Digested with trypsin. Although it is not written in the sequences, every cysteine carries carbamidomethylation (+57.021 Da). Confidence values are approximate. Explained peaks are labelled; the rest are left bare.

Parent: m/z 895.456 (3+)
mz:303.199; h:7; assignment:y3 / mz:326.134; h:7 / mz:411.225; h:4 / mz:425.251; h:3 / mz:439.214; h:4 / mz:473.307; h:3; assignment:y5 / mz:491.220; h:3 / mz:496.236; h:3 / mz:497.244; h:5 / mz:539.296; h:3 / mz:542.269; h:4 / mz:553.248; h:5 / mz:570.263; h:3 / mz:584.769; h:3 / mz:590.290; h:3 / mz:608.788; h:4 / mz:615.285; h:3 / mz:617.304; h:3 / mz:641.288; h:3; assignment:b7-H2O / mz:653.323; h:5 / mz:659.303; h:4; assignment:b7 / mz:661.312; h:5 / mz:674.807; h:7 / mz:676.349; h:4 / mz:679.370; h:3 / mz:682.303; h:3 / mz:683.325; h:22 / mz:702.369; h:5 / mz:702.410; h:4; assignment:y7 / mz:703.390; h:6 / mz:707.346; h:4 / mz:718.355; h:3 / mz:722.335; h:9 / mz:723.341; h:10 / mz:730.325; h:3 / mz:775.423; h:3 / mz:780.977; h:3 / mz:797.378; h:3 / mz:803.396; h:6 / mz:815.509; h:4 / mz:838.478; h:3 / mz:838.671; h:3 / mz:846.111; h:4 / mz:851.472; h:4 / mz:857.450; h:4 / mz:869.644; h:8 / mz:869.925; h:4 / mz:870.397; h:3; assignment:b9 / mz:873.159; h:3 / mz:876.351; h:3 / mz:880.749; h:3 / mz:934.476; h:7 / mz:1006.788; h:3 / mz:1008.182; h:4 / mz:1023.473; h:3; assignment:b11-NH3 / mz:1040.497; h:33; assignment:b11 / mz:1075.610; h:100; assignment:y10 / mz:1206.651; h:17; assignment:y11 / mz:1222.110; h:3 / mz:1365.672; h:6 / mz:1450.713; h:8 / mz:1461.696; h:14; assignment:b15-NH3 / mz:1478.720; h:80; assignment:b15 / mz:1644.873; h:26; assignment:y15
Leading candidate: SGTIGENPNGIPNNLMPYITQVAVGK
Confidence in the match: highly likely, 90%
PTMs: none
Elemental formula: C117H190N32O38S
Monoisotopic mass: 2683.3640 Da
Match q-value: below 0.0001